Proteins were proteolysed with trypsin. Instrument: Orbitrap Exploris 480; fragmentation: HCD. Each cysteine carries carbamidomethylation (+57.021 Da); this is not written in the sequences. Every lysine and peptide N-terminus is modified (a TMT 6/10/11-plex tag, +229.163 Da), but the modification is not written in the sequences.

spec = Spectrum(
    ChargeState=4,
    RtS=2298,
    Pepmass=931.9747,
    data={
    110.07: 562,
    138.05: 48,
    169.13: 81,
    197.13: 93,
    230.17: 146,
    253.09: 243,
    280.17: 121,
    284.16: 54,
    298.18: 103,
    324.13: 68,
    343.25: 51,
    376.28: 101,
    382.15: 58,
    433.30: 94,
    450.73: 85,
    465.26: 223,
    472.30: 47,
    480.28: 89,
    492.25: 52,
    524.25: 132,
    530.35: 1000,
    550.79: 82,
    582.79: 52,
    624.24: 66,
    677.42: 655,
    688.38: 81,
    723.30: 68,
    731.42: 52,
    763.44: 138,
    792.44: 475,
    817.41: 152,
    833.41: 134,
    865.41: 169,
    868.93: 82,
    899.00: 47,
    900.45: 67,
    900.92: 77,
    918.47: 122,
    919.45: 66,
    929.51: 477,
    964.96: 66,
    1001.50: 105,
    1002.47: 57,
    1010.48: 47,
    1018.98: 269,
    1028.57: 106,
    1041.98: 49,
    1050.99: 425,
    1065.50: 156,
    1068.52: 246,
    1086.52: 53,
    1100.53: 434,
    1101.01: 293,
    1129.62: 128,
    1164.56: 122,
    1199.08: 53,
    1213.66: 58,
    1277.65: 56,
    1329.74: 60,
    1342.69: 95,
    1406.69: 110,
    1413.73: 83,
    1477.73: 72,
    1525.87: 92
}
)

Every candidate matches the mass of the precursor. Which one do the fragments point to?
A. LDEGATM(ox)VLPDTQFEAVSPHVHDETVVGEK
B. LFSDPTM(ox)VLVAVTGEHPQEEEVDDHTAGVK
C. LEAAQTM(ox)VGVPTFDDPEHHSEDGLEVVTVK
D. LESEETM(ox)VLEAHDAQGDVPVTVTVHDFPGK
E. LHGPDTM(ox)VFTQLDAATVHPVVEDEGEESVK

The answer is LESEETM(ox)VLEAHDAQGDVPVTVTVHDFPGK, option D. Matched b and y fragment ions: 2 for A, 2 for B, 3 for C, 28 for D and 2 for E.

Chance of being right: 0.99
Labelled peaks:
H immonium	110.07
internal VP-CO	169.13
internal VP	197.13
cleaved tag	230.17
internal HD	253.09
internal PVT-H2O	280.17
internal PVT	298.18
internal AHD	324.13
b1	343.25
y1	376.28
y2	433.30
y6^2	465.26
b2	472.30
y3	530.35
y4	677.42
b4	688.38
y12^2	763.44
y5	792.44
b5	817.41
b13^2	865.41
y15^2	899.00
b6-H2O	900.45
b14^2	900.92
b6	918.47
y6	929.51
b15^2	964.96
b7-CH4SO	1001.50
y7	1028.57
b17-H2O^2	1041.98
b17^2	1050.99
b7	1065.50
b18^2	1100.53
y8	1129.62
b8	1164.56
b9-CH4SO	1213.66
b9	1277.65
y10	1329.74
b10-CH4SO	1342.69
b10	1406.69
b11-CH4SO	1413.73
b11	1477.73
y12	1525.87